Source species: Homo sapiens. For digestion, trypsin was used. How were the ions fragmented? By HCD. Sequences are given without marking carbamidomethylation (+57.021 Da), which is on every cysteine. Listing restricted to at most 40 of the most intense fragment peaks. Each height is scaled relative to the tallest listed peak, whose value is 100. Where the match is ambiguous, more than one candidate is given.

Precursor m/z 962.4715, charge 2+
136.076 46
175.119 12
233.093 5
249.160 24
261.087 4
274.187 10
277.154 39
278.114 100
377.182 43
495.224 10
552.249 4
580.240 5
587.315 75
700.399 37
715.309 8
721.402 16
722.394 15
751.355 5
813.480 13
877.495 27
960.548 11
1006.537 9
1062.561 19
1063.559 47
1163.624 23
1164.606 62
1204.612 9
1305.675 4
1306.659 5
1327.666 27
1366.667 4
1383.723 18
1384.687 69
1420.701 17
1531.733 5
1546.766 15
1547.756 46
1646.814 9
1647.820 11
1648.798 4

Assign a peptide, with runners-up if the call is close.
YNVYGYTGQ[Deamidated]GVFSNVVR [98%]

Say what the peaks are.
mz,ion
278.114,b2
1384.687,y13
1164.606,y11
1063.559,y10
1547.756,y14
136.076,immonium Y
377.182,b3
877.495,y8
1327.666,y12
721.402,y6
175.119,y1
1647.820,y15 iso1
274.187,y2
1646.814,y15
1006.537,y9
580.240,b5-NH3
261.087,b2-NH3
1366.667,y13-H2O

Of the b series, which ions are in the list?
b2 and b3.

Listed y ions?
y1, y2, y6, y8, y9, y10, y11, y12, y13, y14 and y15.

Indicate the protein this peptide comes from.
Serine/threonine-protein kinase PRP4 homolog (PRP4K, Q13523), residues 687 to 703.